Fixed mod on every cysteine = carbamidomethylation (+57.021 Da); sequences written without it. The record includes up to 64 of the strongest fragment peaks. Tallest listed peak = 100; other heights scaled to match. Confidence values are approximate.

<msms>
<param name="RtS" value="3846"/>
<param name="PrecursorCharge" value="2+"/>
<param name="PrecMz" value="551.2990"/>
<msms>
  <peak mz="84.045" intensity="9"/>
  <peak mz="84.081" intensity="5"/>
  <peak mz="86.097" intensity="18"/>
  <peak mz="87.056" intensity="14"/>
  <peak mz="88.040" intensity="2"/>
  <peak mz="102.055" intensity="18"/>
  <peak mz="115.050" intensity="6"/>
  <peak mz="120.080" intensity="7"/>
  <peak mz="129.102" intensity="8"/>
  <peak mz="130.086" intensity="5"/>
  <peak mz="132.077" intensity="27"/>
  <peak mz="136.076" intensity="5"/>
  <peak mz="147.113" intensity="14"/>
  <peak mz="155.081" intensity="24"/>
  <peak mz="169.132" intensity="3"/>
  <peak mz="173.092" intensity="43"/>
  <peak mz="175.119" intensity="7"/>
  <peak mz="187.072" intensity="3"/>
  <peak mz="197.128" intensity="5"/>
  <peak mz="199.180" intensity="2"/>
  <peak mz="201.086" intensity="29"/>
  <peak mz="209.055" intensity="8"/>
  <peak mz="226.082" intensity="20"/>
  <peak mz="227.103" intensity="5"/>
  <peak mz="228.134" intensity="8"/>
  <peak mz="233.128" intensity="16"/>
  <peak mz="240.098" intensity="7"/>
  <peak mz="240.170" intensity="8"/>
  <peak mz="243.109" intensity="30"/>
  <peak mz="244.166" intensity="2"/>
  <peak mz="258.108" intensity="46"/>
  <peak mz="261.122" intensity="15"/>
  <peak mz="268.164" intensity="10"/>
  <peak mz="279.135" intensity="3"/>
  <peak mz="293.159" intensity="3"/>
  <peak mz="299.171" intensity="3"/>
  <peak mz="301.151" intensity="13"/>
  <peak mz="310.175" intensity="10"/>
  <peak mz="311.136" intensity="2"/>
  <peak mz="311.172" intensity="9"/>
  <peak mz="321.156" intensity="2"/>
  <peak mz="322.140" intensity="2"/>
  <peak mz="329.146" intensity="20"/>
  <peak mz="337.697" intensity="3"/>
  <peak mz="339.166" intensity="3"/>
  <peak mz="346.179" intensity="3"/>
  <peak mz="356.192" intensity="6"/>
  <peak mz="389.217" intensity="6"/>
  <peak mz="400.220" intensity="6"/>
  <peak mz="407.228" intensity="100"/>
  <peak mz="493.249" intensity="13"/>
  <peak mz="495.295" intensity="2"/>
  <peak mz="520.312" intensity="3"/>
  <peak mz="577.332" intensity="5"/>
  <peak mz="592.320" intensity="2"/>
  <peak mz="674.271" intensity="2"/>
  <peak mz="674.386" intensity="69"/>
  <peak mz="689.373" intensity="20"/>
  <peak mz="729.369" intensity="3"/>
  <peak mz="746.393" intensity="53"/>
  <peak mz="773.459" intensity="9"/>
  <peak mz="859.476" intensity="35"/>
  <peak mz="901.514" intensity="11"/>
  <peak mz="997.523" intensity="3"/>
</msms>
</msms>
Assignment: AEGAVPGIPYK (0.99)
Mods: none
Chemical formula: C51H80N12O15
Calculated mass: 1100.5866 Da
Share of listed intensity explained: 64%
Cleavages seen: 9 of 10
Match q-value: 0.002
From protein: proton-translocating NAD(P)(+) transhydrogenase (MEDL_67660, A0A8S3VMN0)
Protein positions: 40-50
Taxon: Mytilus edulis
Precursor neutral mass: 1100.583 Da
Residues whose order the peaks leave open: A1-E2
Fragment assignments:
147.113 → y1
310.175 → y2
407.228 → y3
520.312 → y4
577.332 → y5
674.386 → y6
337.697 → y6^2+
773.459 → y7
901.514 → y9
201.086 → b2
258.108 → b3
329.146 → b4
129.102 → y1-H2O
130.086 → y1-NH3
389.217 → y3-H2O
240.098 → b3-H2O
311.136 → b4-H2O
173.092 → a2
301.151 → a4
155.081 → internal PG
169.132 → internal VP-CO
187.072 → internal EG
197.128 → internal VP
228.134 → internal GAV
233.128 → internal PY-CO
261.122 → internal PY
268.164 → internal AVP
84.045 → E-H2O immonium
84.081 → K-NH3 immonium
86.097 → L/I immonium
102.055 → E immonium
136.076 → Y immonium

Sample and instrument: The sample derives from Mytilus edulis. Recorded for this sample: material: digestive gland mitochondria; extract: phosphoprotein enrichment; treatment: hypoxia-reoxygenation (10 min anoxia, 15 min reoxygenation). Digested with trypsin. The peptides were measured on Q Exactive.